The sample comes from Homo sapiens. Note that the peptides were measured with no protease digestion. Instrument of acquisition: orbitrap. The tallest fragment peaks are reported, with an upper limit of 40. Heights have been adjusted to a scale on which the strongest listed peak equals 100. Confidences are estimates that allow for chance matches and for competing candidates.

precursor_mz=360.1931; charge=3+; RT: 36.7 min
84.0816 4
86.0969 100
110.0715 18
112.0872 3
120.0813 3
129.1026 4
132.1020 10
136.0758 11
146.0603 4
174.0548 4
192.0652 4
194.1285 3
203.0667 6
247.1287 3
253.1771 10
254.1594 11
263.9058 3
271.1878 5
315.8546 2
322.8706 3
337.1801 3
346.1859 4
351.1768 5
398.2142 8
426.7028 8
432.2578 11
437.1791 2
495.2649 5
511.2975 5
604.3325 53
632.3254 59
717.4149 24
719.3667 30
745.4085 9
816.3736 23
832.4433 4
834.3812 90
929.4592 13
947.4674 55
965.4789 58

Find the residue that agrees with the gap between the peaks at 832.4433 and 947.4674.
Gap: 115.0241 | Match: aspartate (D) | Residue mass: 115.0269

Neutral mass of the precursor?
By the relation M = (m/z − 1.00728) × 3, M is 1077.557 Da.

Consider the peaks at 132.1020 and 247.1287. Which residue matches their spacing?
The gap equals 115.0267 and corresponds to aspartate (D), which has a residue mass of 115.0269.

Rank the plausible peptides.
* LPRGSPHSDL	0.99

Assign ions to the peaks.
86.0969  immonium L/I
632.3254  int. PRGSPH
965.4789  y(9)
947.4674  b(9)
717.4149  a(7)
110.0715  immonium H
929.4592  b(9)-H2O
254.1594  int. PR
132.1020  y(1)
745.4085  b(7)
398.2142  int. PRGS
203.0667  int. SD
495.2649  int. PRGSP
511.2975  b(5)
832.4433  b(8)
247.1287  y(2)
112.0872  immonium R-NH3
437.1791  int. PHSD